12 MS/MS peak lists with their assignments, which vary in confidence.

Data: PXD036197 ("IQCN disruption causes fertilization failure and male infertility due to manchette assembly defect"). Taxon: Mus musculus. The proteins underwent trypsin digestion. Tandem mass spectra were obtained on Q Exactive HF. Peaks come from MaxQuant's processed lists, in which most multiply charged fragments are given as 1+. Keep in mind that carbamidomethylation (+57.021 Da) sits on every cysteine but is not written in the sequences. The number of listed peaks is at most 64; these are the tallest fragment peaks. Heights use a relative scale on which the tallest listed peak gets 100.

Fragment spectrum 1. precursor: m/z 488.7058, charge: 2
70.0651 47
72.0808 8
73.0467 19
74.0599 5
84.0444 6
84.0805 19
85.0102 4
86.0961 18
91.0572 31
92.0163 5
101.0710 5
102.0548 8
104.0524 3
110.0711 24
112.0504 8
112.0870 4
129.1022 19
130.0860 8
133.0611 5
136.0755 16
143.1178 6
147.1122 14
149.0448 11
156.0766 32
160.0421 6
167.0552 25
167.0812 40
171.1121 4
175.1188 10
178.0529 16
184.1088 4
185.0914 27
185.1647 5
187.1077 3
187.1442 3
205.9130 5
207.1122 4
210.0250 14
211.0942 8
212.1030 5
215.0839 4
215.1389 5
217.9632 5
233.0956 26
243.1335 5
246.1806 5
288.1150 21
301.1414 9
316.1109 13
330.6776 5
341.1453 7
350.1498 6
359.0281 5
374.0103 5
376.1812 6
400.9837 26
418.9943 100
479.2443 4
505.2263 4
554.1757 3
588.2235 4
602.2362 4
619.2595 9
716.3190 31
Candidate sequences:
* EMPNENDK: 0.90
Error: +0.3 ppm; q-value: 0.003
Identified fragments: P immonium = 70.0651, E-H2O immonium = 84.0444, K-NH3 immonium = 84.0805, a1 = 102.0548, M immonium = 104.0524, y1-H2O = 129.1022, y1-NH3 = 130.0860, y1 = 147.1122, a2 = 233.0956, internal PNE = 341.1453, y6-NH3(2+) = 350.1498, y3 = 376.1812, y4 = 505.2263, y5-NH3 = 602.2362, y5 = 619.2595, y6 = 716.3190

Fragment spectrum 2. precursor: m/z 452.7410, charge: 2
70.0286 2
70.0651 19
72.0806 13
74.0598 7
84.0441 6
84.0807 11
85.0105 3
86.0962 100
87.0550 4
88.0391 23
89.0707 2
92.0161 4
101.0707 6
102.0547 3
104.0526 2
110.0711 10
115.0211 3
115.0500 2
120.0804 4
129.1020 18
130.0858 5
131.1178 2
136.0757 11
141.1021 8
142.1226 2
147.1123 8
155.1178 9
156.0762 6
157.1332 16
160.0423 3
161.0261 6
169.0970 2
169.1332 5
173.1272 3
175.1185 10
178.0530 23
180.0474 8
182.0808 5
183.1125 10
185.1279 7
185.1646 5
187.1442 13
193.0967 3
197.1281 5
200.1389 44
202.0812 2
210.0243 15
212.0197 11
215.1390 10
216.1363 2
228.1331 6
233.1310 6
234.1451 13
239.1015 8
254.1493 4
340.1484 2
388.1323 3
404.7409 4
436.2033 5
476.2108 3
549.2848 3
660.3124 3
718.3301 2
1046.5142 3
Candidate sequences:
* NIQLSDSK: 0.80
* something unlisted: 0.20
Identified fragments: Q-NH3 immonium = 84.0441, K-NH3 immonium = 84.0807, L/I immonium = 86.0962, a1 = 87.0550, D immonium = 88.0391, Q immonium = 101.0707, y1-H2O = 129.1020, y1-NH3 = 130.0858, y1 = 147.1123, a2 = 200.1389, y2-H2O = 216.1363, b2 = 228.1331, y2 = 234.1451, y4 = 436.2033, y5 = 549.2848, y6-NH3 = 660.3124

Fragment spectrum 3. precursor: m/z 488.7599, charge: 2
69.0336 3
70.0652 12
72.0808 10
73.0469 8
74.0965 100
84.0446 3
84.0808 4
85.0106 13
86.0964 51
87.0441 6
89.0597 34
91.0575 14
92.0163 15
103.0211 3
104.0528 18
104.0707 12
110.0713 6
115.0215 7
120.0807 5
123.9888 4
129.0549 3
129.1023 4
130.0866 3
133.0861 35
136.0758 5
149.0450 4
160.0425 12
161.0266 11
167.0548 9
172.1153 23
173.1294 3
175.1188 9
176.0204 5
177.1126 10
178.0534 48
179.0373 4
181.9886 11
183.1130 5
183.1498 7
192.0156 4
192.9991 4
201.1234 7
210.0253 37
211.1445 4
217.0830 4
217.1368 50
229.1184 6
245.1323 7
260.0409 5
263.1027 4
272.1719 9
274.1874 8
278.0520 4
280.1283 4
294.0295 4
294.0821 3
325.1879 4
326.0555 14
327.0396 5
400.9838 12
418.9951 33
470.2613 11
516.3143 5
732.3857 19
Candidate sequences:
* MISELEVR: 0.35
* something unlisted: 0.65
Identified fragments: V immonium = 72.0808, E-H2O immonium = 84.0446, L/I immonium = 86.0964, M immonium = 104.0528, y1 = 175.1188, a2 = 217.1368, b2 = 245.1323, y2 = 274.1874, y4 = 516.3143, y6 = 732.3857

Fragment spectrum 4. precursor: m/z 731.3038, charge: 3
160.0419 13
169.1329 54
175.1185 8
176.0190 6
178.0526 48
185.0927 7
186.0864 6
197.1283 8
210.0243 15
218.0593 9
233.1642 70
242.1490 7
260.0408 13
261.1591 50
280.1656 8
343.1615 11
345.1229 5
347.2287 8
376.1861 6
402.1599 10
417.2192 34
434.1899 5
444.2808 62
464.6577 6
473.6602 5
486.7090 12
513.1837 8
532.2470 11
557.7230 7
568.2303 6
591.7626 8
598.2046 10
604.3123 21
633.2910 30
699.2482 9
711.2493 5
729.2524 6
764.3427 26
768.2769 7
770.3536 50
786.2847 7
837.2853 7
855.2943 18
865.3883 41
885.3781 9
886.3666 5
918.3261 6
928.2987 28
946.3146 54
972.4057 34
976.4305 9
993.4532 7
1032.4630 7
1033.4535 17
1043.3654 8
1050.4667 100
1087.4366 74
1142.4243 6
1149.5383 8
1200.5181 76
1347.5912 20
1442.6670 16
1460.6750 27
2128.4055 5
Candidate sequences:
* GCDQHTSCPVGQTCCPSLK: 0.99
Error: -0.9 ppm; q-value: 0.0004
Identified fragments: b2 = 218.0593, internal SCP = 345.1229, y3 = 347.2287, y4 = 444.2808, b8-H2O(2+) = 464.6577, b8(2+) = 473.6602, b9-H2O(2+) = 513.1837, b5 = 598.2046, y5 = 604.3123, b6 = 699.2482, y6 = 764.3427, b7-H2O = 768.2769, b7 = 786.2847, y7 = 865.3883, b8-H2O = 928.2987, b8 = 946.3146, y8-NH3 = 976.4305, y8 = 993.4532, y9-H2O = 1032.4630, b9 = 1043.3654, y9 = 1050.4667, b10 = 1142.4243, y10 = 1149.5383

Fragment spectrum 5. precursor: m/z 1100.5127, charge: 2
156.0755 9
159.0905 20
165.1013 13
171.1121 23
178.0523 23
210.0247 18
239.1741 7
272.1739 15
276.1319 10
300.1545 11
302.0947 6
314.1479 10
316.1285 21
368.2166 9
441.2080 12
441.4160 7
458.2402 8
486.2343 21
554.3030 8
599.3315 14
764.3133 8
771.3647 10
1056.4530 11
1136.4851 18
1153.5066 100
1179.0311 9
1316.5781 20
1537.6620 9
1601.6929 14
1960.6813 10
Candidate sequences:
* GLEWIGDIYPGSGSTNYNEK: 0.90
Error: -0.5 ppm; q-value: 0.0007
Identified fragments: W immonium = 159.0905, b2 = 171.1121, b3 = 300.1545, internal EW = 316.1285, a4 = 458.2402, b4 = 486.2343, b7 = 771.3647, y10 = 1056.4530, y11-NH3 = 1136.4851, y11 = 1153.5066, y12 = 1316.5781, y15 = 1601.6929

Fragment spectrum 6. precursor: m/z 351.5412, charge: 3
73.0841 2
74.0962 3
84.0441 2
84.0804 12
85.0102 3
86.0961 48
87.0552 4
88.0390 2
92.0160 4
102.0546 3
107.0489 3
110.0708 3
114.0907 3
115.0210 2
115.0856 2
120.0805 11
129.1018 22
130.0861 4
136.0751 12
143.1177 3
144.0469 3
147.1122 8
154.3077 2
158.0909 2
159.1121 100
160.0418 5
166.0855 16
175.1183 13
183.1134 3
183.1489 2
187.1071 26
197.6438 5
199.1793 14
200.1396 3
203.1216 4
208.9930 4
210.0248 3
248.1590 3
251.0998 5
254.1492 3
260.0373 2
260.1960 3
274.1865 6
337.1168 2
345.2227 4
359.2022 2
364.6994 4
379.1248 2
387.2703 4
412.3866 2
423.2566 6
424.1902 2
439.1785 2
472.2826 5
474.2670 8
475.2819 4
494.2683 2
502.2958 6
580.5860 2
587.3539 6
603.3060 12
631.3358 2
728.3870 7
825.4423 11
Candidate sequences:
* VKPPEDIVR: 0.99
Error: -0.8 ppm; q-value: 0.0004
Identified fragments: E-H2O immonium = 84.0441, K-NH3 immonium = 84.0804, L/I immonium = 86.0961, D immonium = 88.0390, E immonium = 102.0546, y1-NH3 = 158.0909, y1 = 175.1183, y2 = 274.1865, y6(2+) = 364.6994, y3 = 387.2703, internal PPED = 439.1785, y4 = 502.2958, y5 = 631.3358, y6 = 728.3870, y7 = 825.4423

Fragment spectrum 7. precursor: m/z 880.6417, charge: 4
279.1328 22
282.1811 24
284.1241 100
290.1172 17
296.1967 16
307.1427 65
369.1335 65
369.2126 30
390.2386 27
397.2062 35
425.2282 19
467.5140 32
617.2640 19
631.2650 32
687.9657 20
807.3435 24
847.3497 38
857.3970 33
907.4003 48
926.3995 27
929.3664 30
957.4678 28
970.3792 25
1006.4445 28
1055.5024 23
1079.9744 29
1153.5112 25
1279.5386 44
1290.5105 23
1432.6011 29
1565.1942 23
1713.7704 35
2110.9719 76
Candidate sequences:
* AHCLSEVEHDTMPADLPAIAADFVEDQEVCK + a sodium ion in place of a proton (+21.982 Da) (site open): 0.40
* something unlisted: 0.60
Identified fragments: internal LPA = 282.1811, internal PAD = 284.1241, y2-NH3 = 290.1172, y2 = 307.1427, b3 = 369.1335, internal PADL = 397.2062, b11-H2O(2+) = 631.2650, b15(2+) = 847.3497, y15(2+) = 857.3970, b8 = 926.3995, y8 = 1006.4445, y19(2+) = 1055.5024, y9 = 1153.5112, b11 = 1279.5386, y10 = 1290.5105, y12 = 1432.6011, y15 = 1713.7704

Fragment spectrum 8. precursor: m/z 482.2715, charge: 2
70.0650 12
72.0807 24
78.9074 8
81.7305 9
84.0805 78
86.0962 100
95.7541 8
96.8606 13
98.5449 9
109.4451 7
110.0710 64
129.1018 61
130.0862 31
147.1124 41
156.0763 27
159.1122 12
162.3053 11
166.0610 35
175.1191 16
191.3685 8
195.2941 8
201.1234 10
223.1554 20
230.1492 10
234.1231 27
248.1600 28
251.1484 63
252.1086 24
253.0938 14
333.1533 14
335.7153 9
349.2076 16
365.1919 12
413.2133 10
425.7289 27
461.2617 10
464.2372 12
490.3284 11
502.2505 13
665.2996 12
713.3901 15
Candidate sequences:
* LHNHLTTK: 0.99
Error: -1.4 ppm; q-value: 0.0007
Identified fragments: K-NH3 immonium = 84.0805, L/I immonium = 86.0962, H immonium = 110.0710, y1-H2O = 129.1018, y1-NH3 = 130.0862, y1 = 147.1124, a2 = 223.1554, y2-H2O = 230.1492, y2 = 248.1600, b2 = 251.1484, internal HN = 252.1086, y3 = 349.2076, b3 = 365.1919, y7(2+) = 425.7289, b4 = 502.2505, y6 = 713.3901

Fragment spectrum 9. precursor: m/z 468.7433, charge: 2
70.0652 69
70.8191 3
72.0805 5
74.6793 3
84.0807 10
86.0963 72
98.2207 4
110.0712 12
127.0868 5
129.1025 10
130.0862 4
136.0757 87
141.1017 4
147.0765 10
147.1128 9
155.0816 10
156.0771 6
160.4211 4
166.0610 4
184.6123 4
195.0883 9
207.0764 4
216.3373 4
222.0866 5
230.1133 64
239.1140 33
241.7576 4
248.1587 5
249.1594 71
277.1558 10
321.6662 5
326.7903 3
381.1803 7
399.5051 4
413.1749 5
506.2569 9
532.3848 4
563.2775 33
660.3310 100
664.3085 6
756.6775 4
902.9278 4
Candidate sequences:
* IYPGSGNTK: 0.99
Error: +0.9 ppm; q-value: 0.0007
Identified fragments: P immonium = 70.0652, K-NH3 immonium = 84.0807, L/I immonium = 86.0963, internal PG-CO = 127.0868, y1-H2O = 129.1025, y1-NH3 = 130.0862, Y immonium = 136.0757, y1 = 147.1128, internal PG = 155.0816, y2 = 248.1587, a2 = 249.1594, b2 = 277.1558, y7-H2O(2+) = 321.6662, internal PGSGN = 413.1749, y5 = 506.2569, y6 = 563.2775, y7 = 660.3310

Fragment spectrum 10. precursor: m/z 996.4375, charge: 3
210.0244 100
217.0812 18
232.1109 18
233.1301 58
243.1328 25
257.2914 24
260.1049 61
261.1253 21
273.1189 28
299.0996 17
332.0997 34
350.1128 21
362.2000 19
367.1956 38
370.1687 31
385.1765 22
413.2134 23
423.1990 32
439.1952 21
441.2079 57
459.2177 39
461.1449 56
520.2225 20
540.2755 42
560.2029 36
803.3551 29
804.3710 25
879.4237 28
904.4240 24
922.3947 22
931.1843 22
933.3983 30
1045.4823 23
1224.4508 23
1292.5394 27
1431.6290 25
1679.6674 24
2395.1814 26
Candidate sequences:
* DEWEVEPHEDLNSLSCLEYASDGYK with an M+2 precursor: 0.55
* something unlisted: 0.45
Identified fragments: a2 = 217.0812, y3 = 367.1956, b4 = 560.2029, y7 = 803.3551, y9 = 1045.4823, y11 = 1292.5394

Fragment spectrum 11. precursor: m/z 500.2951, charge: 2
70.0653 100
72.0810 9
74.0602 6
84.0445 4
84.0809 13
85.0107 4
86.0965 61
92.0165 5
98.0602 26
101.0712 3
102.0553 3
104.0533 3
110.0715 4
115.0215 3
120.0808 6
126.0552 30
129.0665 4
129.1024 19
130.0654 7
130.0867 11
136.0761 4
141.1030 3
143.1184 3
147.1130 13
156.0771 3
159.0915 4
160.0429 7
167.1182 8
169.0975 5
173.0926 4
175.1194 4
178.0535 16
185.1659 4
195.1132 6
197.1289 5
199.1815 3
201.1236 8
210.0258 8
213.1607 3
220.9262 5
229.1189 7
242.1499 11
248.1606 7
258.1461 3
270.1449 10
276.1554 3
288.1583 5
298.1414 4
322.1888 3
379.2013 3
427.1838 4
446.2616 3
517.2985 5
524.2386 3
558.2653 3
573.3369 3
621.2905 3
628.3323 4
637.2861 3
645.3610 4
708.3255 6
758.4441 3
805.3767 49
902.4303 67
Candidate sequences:
* AGLLQAGIEK: 0.95
Error: -0.4 ppm; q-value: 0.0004
Identified fragments: E-H2O immonium = 84.0445, K-NH3 immonium = 84.0809, L/I immonium = 86.0965, a2 = 101.0712, E immonium = 102.0553, b2 = 129.0665, y1-H2O = 129.1024, y1-NH3 = 130.0867, y1 = 147.1130, b3 = 242.1499, y2-H2O = 258.1461, y2 = 276.1554, y4 = 446.2616, y5 = 517.2985, y6-NH3 = 628.3323, y6 = 645.3610, y7 = 758.4441

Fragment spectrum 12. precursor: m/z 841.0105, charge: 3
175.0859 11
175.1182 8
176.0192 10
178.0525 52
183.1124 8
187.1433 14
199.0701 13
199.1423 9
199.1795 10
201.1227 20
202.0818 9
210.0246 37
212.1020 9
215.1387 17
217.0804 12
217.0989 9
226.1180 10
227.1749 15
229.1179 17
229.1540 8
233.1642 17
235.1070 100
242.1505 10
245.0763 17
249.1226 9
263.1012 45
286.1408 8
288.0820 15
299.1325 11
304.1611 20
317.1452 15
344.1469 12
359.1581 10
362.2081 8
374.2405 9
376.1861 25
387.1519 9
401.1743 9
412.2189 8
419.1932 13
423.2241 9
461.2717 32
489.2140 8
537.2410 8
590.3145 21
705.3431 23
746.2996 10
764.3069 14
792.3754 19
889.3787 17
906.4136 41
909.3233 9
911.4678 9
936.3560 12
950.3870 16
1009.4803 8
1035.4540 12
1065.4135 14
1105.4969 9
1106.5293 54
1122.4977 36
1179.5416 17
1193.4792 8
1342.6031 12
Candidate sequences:
* DFMDDGVEVEDFSENSDESNIK: 0.90
Error: -1.0 ppm; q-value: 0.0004
Identified fragments: a2 = 235.1070, b2 = 263.1012, internal GVE = 286.1408, internal DDG = 288.0820, internal VED = 344.1469, y3 = 374.2405, internal DDGV = 387.1519, y4 = 461.2717, y5 = 590.3145, y6 = 705.3431, y7 = 792.3754, y8-NH3 = 889.3787, y8 = 906.4136, b8 = 909.3233, y9 = 1035.4540, y10 = 1122.4977